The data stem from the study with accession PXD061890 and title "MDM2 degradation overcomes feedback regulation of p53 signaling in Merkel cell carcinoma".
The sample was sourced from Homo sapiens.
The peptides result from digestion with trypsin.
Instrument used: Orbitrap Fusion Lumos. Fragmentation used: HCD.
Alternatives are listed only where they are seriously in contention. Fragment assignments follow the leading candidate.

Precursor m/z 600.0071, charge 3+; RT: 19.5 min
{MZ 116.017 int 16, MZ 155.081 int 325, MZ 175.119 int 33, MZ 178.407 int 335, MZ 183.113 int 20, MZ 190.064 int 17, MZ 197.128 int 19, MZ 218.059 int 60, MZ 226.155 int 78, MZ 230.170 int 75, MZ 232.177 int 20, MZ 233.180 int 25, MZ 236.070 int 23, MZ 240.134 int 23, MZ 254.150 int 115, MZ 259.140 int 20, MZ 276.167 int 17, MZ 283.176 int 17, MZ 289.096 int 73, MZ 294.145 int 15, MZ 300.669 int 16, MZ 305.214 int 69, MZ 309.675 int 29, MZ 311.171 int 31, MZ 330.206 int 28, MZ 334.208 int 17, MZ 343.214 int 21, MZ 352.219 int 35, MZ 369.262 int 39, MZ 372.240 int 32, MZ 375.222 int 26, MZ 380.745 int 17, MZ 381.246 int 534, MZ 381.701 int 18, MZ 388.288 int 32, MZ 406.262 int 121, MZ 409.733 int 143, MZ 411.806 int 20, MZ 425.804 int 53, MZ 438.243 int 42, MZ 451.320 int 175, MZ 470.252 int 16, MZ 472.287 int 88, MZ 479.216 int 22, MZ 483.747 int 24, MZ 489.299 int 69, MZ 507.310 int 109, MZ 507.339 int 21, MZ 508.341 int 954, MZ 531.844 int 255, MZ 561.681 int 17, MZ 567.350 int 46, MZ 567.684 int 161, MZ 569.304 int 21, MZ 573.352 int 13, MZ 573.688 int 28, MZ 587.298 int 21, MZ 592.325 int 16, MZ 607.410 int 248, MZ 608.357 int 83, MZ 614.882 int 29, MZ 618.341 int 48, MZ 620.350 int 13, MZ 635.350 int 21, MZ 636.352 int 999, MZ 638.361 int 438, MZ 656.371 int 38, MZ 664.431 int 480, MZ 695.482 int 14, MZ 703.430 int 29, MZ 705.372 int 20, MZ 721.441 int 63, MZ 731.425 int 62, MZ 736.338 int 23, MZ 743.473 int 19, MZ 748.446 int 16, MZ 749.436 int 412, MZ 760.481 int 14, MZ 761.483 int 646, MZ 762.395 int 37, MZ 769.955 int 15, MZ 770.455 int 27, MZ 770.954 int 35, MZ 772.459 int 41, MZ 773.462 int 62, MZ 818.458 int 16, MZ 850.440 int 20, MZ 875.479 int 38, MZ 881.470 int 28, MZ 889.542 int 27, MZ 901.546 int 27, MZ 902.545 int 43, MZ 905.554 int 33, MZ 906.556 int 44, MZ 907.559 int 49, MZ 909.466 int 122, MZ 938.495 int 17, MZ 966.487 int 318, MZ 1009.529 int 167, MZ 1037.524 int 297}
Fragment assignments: {"y1+ +K(tmtpro)": 451.320, "y2+ +G": 508.341, "y3+ +V": 607.410, "y4+ +G": 664.431, "y5+ +P": 761.483, "y5++": 381.246, "y7+ +GA": 889.542, "b1+ +(tmtpro)-T": 406.262, "b2+ +T": 507.310, "b3+ +E": 636.352, "b4+ +I": 749.436, "b5+ +C(cam)": 909.466, "b6+ +G": 966.487, "b7+ +A": 1037.524, "b2-H2O+": 489.299, "b3-H2O+": 618.341, "b4-H2O+": 731.425, "a3+": 608.357, "a4+": 721.441, "a5+": 881.470, "a6+": 938.495, "a7+": 1009.529, "internal PG": 155.081, "internal C(cam)G-CO": 190.064, "internal C(cam)G": 218.059, "internal PGV": 254.150, "internal C(cam)GA": 289.096, "internal PGVG": 311.171, "intact tag": 305.214}
Suggested sequence: (tmtpro)-TTEIC(cam)GAPGVGK(tmtpro)
Confidence in the match: very high, 99%
Modifications: a TMTpro tag on the N-terminus, carbamidomethylation on C5 and a TMTpro tag on K12 | Elemental formula: C65[13C]14H134N16[15N]4O24S | Calculated monoisotopic mass: 1796.9952 Da | Matched intensity: 67% | Bonds covered: 11 of 11 | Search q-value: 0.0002 | Protein match: DNA repair protein RAD51 homolog 3 (RAD51C, O43502) | Residues: 120-131 | Neutral mass: 1796.999 Da | Order taken from the database: none